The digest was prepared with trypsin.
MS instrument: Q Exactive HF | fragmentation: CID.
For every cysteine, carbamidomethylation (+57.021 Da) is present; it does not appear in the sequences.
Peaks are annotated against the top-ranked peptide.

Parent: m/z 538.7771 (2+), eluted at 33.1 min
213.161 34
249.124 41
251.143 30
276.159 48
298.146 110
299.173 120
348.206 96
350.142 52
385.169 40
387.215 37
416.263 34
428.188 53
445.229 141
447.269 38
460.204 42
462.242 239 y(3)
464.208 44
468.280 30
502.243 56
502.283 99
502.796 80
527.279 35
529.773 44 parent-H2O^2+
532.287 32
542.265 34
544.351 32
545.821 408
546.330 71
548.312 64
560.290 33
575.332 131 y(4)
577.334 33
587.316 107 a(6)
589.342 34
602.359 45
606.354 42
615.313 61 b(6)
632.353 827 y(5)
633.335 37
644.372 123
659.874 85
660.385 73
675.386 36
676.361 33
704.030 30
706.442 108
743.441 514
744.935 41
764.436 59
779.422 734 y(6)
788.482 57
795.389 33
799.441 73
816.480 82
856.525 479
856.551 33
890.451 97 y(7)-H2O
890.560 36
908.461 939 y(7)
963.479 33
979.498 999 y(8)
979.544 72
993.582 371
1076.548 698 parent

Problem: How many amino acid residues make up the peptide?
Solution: Its length is 9 residues.

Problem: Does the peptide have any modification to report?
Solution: No modification to report.

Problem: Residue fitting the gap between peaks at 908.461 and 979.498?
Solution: The spacing of 71.037 matches alanine (A), whose residue mass is 71.037.

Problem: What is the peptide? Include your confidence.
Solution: PAEFGIWTR (0.99)

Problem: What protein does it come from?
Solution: Filamin-A (Flna, Q8BTM8), residues 2256 to 2264.